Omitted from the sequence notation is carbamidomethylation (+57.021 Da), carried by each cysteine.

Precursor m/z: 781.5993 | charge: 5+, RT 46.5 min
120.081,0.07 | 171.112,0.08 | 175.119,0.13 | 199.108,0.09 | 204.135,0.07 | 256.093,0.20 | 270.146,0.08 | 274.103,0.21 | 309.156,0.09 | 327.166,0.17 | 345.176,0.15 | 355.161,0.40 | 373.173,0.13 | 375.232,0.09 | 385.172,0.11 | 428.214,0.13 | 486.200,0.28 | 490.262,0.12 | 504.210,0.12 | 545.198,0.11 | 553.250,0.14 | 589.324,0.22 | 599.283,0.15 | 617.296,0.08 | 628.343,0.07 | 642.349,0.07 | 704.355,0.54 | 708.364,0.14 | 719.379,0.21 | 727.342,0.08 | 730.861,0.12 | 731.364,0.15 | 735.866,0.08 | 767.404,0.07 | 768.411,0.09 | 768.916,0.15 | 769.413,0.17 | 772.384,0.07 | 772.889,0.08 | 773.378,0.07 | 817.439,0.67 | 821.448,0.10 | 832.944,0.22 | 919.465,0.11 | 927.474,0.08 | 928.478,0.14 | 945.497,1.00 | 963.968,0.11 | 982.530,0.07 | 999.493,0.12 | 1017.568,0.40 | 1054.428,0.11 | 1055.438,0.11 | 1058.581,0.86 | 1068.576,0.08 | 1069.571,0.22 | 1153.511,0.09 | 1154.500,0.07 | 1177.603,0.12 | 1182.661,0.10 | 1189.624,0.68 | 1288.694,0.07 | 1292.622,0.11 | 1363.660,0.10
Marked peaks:
204.14 → y2
735.87 → y13^2
963.97 → y18^2
999.49 → y19^2
1069.57 → b9
642.35 → b11^2
719.38 → b13^2
768.92 → b14^2
832.94 → b15^2
945.50 → b17-NH3^2
355.16 → internal PQE
120.08 → imm. F
769.41 → b14^2 13C
Top candidate: VSMKPEFLHLTPGVQLEAGGDNLGQQYHSPQEVIGK
Match probability: 90%
Elemental formula: C173H271N47O54S
Monoisotopic mass: 3902.9625 Da
Precursor mass error: -0.6 ppm
Share of listed intensity explained: 26%
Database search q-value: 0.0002
Order taken from the database: V1-H9, L10-T11, P12-G13, L16-E17, G19-L23, G24-I34, G35-K36

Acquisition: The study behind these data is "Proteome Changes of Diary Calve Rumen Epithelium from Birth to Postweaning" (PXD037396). Species: Bos taurus. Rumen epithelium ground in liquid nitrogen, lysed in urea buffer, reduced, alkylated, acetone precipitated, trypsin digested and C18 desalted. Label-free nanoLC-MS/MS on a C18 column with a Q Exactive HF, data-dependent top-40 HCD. Protease used: trypsin. Instrument: Q Exactive HF (fragmentation by HCD).